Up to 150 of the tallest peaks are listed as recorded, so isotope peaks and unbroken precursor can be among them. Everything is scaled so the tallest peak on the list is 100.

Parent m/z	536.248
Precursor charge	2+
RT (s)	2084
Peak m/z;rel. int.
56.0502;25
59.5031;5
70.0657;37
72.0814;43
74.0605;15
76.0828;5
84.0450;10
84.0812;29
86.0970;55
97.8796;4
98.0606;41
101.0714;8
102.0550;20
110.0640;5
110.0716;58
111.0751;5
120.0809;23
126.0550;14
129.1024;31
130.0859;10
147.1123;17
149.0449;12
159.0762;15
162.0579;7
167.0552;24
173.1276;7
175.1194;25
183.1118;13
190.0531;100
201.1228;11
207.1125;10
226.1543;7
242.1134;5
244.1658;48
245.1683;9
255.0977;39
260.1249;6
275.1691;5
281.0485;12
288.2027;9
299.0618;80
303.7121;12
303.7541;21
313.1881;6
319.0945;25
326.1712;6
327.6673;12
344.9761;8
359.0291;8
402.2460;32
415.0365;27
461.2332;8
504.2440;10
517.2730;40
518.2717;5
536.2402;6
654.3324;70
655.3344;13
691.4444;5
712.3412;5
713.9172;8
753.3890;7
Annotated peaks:
m/z 175.12: y_1
m/z 288.20: y_2
m/z 402.25: y_3
m/z 517.27: y_4
m/z 654.33: y_5
m/z 327.67: y_5²⁺
m/z 190.05: b_1
m/z 319.09: b_2
m/z 255.10: b_2-CH4SO
m/z 162.06: a_1
m/z 72.08: immonium V
m/z 84.05: immonium E-H2O
m/z 86.10: immonium L/I
m/z 102.06: immonium E
m/z 110.07: immonium H
m/z 111.08: immonium H M+1
m/z 518.27: y_4 M+1
m/z 655.33: y_5 M+1
Proposed sequence: (ac)-M(ox)EVHDNLR [0.99]
Modifications: acetylation on the N-terminus and oxidation on M1
Theoretical neutral mass: 1070.4815 Da
Matched intensity: 46%
Bonds covered: 7 of 7
Precursor neutral mass: 1070.481 Da
Residues whose order the peaks leave open: none

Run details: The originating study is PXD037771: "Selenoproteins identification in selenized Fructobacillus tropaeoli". The sample analysed here came from Fructobacillus tropaeoli. Sample details: strain: CRL 2034; material: cell-free extract; medium: MRSf; time: 24 h growth; extract: size-exclusion chromatography selenium peak fraction, trypsin digest. Proteins were subjected to digestion with trypsin. Precursors were fragmented using HCD; instrument: Q Exactive HF.